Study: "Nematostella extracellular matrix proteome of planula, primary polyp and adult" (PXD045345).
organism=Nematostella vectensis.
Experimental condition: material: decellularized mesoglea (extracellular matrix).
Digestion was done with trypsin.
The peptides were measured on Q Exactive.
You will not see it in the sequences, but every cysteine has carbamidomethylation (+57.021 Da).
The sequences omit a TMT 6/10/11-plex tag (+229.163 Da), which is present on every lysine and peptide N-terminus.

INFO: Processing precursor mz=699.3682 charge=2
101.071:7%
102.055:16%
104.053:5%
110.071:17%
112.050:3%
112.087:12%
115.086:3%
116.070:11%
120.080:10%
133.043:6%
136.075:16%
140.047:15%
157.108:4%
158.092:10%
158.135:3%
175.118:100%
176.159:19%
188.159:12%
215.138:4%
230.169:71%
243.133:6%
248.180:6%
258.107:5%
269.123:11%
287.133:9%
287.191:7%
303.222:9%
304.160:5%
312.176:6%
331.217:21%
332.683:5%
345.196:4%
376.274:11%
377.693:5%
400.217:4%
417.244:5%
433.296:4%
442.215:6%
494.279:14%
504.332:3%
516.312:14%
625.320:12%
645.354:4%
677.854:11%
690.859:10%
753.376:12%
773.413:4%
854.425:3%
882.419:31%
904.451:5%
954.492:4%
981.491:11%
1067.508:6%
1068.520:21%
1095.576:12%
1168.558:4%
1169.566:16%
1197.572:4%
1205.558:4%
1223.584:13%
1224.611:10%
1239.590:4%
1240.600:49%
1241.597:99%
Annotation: 175.118 y1, 304.160 y2, 417.244 y3, 516.312 y4, 645.354 y5, 773.413 y6, 904.451 y7, 1067.508 y8, 331.217 b1, 494.279 b2, 625.320 b3, 753.376 b4, 882.419 b5, 981.491 b6, 157.108 y1-H2O, 158.092 y1-NH3, 287.133 y2-NH3, 400.217 y3-NH3, 303.222 a1, 854.425 a5, 690.859 parent-NH3++, 101.071 immonium Q, 102.055 immonium E, 104.053 immonium M, 112.087 immonium R-NH3, 136.075 immonium Y, 230.169 tag ion
Candidates, best first:
1) TYMQEVLER | very high, 99%
Chemical formula: C58[13C]4H101N14[15N]O19S | Calculated mass: 1396.7223 Da | Intensity explained: 49% | Backbone bonds with an ion: 8 of 8 | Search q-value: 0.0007 | Neutral mass: 1396.722 Da